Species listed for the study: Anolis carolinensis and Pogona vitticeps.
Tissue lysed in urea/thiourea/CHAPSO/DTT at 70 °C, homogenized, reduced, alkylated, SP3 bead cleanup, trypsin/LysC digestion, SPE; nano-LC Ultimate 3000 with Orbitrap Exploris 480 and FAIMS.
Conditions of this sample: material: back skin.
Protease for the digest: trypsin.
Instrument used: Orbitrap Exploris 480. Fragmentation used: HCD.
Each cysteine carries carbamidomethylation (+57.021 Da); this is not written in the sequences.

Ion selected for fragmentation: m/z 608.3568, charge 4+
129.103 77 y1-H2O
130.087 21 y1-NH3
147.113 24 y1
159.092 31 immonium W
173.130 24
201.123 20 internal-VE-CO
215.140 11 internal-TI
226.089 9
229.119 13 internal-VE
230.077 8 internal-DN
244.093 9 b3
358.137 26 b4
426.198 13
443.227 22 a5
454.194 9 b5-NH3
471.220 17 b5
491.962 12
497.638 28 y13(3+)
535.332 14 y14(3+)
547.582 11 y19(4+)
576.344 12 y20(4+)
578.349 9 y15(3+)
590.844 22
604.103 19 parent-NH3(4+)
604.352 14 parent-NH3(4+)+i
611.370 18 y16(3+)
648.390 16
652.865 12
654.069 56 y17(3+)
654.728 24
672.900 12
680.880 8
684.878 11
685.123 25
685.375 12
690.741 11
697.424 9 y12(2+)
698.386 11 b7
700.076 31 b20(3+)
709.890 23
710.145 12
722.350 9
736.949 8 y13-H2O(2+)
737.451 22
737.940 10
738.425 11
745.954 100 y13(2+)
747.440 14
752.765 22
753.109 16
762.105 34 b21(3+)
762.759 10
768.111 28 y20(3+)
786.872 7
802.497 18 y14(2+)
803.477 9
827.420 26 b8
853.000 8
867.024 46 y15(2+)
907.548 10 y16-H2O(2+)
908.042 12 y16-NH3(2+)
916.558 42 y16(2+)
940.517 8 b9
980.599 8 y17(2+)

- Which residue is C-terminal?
  Lysine (K).

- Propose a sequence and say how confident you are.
  AGDNIKVEIPVLGRPRPTIAWK
Confidence in the match: 99%
Close rivals: nothing close